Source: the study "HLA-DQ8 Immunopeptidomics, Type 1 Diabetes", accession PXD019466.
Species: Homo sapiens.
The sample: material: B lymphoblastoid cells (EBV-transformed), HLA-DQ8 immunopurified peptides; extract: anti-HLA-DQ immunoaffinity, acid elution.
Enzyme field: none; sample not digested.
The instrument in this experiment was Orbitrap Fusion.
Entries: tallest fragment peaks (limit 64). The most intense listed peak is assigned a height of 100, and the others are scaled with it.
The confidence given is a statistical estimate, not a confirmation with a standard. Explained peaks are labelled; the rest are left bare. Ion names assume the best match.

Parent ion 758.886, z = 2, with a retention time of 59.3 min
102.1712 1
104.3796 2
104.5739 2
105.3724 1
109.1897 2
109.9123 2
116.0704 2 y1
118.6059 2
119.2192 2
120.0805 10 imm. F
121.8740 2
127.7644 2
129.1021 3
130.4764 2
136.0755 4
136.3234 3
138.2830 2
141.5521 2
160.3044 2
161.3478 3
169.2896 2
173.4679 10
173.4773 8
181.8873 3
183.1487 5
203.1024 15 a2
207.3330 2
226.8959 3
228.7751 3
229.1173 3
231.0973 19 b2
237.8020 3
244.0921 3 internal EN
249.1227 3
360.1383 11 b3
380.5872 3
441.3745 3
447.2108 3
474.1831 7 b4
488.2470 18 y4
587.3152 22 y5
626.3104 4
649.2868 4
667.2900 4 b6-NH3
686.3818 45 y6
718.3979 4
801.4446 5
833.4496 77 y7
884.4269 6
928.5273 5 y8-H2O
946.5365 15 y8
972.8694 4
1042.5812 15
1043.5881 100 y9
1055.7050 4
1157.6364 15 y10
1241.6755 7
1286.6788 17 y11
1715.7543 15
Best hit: TEENPIFVVSREP (confidence 99%)
PTMs: none
Intensity explained: 71%
Cleavages seen: 9 of 12
From protein: Serine/threonine-protein kinase TBK1 (TBK1, Q9UHD2)
Residues: 374-386
Protein's organism: Homo sapiens
Precursor neutral mass: 1515.757 Da
Order not fixed by the main ion series: T1-E2, S10-E12